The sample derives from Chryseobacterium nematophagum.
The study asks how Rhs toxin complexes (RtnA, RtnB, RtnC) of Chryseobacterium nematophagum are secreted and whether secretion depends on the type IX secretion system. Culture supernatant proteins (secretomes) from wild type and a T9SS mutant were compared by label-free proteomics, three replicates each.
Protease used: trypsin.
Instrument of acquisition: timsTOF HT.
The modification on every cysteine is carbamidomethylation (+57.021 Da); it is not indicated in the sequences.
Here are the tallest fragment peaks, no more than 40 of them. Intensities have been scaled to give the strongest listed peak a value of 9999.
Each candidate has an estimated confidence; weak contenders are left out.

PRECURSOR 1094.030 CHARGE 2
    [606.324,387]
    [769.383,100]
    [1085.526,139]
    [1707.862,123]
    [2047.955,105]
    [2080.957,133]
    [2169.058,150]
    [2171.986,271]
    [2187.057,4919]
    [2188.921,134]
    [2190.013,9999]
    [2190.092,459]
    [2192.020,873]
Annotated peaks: y16 at 1707.862; prec-NH3²⁺ at 1085.526; prec at 2187.057
Ranking:
- TNYTPHVDCGDNVIVLNAGK	60%
Neutral mass: 2186.045 Da